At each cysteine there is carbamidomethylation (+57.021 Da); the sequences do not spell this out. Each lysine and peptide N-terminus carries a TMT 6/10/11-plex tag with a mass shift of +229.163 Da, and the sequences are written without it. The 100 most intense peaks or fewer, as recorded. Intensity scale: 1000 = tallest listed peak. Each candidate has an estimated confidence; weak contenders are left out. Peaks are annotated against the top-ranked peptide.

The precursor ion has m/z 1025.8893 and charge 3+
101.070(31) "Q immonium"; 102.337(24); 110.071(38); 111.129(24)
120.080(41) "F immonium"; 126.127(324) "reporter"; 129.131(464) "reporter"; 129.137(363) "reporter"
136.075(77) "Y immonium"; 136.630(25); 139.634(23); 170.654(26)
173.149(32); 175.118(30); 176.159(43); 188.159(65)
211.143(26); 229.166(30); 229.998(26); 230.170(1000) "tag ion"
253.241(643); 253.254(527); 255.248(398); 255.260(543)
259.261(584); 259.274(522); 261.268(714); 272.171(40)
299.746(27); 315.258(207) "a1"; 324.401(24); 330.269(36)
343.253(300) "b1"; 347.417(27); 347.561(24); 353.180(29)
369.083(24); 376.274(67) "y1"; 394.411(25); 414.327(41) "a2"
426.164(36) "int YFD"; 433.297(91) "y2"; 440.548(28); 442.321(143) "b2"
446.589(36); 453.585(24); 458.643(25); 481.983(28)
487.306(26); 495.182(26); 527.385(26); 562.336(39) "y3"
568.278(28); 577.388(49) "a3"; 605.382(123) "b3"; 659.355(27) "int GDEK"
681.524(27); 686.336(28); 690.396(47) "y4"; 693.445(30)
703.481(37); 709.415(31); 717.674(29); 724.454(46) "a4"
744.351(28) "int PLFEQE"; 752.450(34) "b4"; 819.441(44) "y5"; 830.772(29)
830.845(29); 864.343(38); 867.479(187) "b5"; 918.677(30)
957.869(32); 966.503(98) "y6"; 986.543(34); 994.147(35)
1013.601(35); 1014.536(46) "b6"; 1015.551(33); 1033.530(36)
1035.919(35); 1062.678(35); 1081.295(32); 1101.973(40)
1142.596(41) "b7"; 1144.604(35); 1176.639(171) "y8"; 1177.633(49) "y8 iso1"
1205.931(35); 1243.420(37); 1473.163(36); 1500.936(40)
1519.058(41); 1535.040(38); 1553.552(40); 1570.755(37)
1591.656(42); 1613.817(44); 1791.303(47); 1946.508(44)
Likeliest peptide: IVYFDFQVGDEKPLFEQEGK (confidence 99%)
PTMs: only the fixed ones
Formula: C136[13C]12H222N27[15N]3O40
Matched intensity: 41%
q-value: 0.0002

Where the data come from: organism=Mytilus galloprovincialis. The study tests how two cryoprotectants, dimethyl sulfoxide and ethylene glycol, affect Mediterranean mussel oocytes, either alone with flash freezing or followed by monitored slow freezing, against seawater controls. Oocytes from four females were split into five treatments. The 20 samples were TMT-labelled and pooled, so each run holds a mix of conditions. Recorded for this sample: material: oocytes; multiplexed conditions: seawater control, DMSO 1.5 M, ethylene glycol 1.5 M, each cryoprotectant with flash freezing or monitored slow freezing; fraction: 5. For digestion, trypsin was used. Mass spectrometer: LTQ Orbitrap Elite.